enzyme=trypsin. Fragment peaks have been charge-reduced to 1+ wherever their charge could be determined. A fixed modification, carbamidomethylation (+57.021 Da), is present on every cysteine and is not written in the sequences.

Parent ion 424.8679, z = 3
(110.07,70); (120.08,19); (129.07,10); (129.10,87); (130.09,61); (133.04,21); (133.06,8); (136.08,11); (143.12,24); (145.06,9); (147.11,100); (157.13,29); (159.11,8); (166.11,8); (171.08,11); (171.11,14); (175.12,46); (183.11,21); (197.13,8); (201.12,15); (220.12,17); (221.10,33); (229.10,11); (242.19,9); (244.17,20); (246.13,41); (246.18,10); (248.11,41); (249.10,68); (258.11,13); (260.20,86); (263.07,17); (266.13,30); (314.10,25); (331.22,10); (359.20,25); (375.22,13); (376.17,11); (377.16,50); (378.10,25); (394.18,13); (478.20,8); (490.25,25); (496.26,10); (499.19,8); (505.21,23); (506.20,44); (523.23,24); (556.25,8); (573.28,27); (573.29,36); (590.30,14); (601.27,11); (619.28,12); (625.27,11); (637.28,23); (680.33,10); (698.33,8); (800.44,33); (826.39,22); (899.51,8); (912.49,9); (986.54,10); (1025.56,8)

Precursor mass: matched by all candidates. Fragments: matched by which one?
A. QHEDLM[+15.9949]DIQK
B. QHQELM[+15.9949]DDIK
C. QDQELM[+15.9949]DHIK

B, i.e. QHQELM[+15.9949]DDIK.

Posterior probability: 99%
Matched peaks:
147.11,y1
260.20,y2
375.22,y3
490.25,y4
637.28,y5
266.13,b2
394.18,b3
523.23,b4
129.10,y1-18
130.09,y1-17
242.19,y2-18
573.29,y5-64
248.11,b2-18
249.10,b2-17
376.17,b3-18
377.16,b3-17
505.21,b4-18
506.20,b4-17
619.28,b5-17
258.11,int(QE)
263.07,int(M[+15.9949]D)
378.10,int(M[+15.9949]DD)
110.07,Imm-H